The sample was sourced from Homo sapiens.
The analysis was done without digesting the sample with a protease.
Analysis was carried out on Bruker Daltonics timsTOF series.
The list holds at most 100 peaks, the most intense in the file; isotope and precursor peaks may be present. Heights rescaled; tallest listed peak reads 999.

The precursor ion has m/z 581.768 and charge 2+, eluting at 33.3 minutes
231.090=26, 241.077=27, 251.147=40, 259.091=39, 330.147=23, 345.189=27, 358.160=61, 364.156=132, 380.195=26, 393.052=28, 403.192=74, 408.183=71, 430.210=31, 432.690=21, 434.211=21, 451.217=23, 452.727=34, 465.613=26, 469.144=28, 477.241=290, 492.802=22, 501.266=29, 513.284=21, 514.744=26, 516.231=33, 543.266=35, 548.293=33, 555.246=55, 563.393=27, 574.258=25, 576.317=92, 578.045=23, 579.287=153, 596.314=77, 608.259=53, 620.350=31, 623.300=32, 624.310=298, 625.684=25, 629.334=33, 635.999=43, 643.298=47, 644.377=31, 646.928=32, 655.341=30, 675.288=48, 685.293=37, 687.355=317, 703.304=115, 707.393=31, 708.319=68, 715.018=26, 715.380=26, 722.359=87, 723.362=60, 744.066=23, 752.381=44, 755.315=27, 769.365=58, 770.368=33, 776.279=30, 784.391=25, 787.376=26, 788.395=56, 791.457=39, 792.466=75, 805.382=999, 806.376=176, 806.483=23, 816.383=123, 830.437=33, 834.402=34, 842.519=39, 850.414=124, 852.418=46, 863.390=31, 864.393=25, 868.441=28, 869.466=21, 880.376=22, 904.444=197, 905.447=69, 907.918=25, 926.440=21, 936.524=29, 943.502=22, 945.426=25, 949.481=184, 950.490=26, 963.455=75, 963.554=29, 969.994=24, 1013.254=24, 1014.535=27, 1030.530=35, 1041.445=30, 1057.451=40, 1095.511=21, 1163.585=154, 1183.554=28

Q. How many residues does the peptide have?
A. It has 9 residues.

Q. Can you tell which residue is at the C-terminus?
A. That is tyrosine (Y).

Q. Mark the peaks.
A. 231.090 = a(2) | 241.077 = b(2)-H2O | 259.091 = b(2) | 358.160 = b(3) | 364.156 = int PEH | 380.195 = int EHL | 403.192 = y(6) 2+ | 452.727 = y(7) 2+ | 477.241 = int PEHL | 579.287 = y(4) | 624.310 = int PEHLF | 703.304 = b(6)-H2O | 708.319 = y(5) | 787.376 = y(6)-H2O | 805.382 = y(6) | 806.376 = y(6) isotope | 816.383 = b(7)-H2O | 834.402 = b(7) | 904.444 = y(7) | 905.447 = y(7) isotope | 963.455 = b(8)-H2O

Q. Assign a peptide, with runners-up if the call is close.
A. EEVPEHLFY [99%]